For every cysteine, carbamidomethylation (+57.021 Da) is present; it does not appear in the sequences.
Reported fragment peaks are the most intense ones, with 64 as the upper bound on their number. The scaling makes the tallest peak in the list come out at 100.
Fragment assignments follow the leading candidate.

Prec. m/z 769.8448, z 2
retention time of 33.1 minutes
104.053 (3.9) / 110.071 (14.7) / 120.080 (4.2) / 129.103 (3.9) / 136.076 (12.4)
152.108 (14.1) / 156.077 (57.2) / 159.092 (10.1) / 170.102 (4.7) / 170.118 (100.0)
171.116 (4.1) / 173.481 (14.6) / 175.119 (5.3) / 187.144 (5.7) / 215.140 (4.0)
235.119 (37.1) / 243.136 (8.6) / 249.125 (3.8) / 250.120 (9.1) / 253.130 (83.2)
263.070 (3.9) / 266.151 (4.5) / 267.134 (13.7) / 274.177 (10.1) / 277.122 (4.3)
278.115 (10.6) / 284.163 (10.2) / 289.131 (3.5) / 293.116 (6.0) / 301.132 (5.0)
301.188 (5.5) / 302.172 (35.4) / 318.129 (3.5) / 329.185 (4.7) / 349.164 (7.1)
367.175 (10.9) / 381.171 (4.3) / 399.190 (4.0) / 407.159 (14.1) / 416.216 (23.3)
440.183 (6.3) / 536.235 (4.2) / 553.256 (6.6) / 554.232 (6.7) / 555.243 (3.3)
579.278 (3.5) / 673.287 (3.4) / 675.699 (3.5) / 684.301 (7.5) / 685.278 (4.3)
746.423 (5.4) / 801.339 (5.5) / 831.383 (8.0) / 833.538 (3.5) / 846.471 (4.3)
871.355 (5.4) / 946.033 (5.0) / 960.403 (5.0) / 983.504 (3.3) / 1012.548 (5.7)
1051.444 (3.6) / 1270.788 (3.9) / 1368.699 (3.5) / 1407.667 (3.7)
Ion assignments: y(1) +H at 156.077, y(2) +P at 253.130, y(3) +N at 367.175, y(4) +W at 553.256, y(5) +M at 684.301, y(7) +EF at 960.403, b(2) +SK(+86.04) at 302.172, b(3) +N at 416.216, b(4) +Y at 579.278, y(2)-H2O at 235.119, y(3)-H2O at 349.164, b(2)-H2O at 284.163, b(3)-NH3 at 399.190, a(2) at 274.177, int(NY-CO) at 250.120, int(NY) at 278.115, int(YE) at 293.116, int(WN) at 301.132, int(K(+86.04)N-CO) at 301.188, int(MW) at 318.129, int(K(+86.04)N) at 329.185, int(NYE) at 407.159, int(YEF) at 440.183, immonium M at 104.053, immonium H at 110.071, immonium F at 120.080, immonium Y at 136.076, immonium W at 159.092
Interpretation: SK(+86.04)NYEFMWNPH, high
Modifications: hydroxyisobutyrylation on K2; Formula: C71H95N17O20S; Error: +5.9 ppm; Intensity explained: 59%; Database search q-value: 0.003; Taxon: Mus musculus; Precursor neutral mass: 1537.675 Da; Specificity: one end was not made by the enzyme; Order taken from the database: S1-K2, E5-F6

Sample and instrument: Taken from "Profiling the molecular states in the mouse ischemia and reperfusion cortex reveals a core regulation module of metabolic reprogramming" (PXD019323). The material is from Mus musculus. Enzyme used for proteolysis: trypsin. Note that the data were acquired on Q Exactive Plus with HCD fragmentation.